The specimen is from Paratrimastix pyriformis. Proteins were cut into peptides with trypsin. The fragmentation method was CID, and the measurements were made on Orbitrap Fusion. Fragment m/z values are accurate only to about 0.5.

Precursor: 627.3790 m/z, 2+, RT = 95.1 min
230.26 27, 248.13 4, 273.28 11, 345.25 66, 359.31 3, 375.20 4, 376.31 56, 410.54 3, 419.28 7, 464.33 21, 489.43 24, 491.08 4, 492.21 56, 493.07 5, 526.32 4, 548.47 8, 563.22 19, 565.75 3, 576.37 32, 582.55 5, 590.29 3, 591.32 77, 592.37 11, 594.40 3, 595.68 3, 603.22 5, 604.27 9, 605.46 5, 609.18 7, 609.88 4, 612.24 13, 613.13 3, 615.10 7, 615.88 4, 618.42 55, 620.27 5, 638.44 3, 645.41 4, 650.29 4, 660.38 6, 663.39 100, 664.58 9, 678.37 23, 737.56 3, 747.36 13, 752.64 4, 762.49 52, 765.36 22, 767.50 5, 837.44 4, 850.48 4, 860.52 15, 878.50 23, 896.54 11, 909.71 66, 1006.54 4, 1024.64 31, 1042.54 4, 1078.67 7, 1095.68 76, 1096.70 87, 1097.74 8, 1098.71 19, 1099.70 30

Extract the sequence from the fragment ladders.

Precursor: m/z 627.3790; charge: 2+; neutral mass: 1252.743 Da.

The y series is read from the C-terminus and starts from water plus a proton (19.018):
y1 376.31: +357.29 = K(+229.16)
y2 489.43: +113.12 = L/I
y3 576.37: +86.94 = S
y4 663.39: +87.02 = S
y5 762.49: +99.10 = V
y6 909.71: +147.22 = F
Delta (MH+ - last y): 344.04 = D with the terminal +229.16

b series, reading in from the N-terminus, initial value a proton (1.007):
b1 345.25: +344.24 = D with the terminal +229.16
b2 492.21: +146.96 = F
b3 591.32: +99.11 = V
b4 678.37: +87.05 = S
b5 765.36: +86.99 = S
b6 878.50: +113.14 = L/I
Final b -> MH+ less water: 357.24 = K(+229.16)

[+229.1629]-DFVSSLK[+229.1629], calculated mass 1252.743 Da, is the peptide that was matched. Telling L from I takes more than these masses.

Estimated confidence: 0.99
Fragment ions:
mz,ion
345.25,b1
359.31,y1-NH3
376.31,y1
464.33,a2
489.43,y2
492.21,b2
493.07,b2 13C
563.22,a3
576.37,y3
591.32,b3
592.37,b3 13C
618.42,p-H2O++
645.41,y4-H2O
660.38,b4-H2O
663.39,y4
664.58,y4 13C
678.37,b4
747.36,b5-H2O
762.49,y5
765.36,b5
850.48,a6
860.52,b6-H2O
878.50,b6
909.71,y6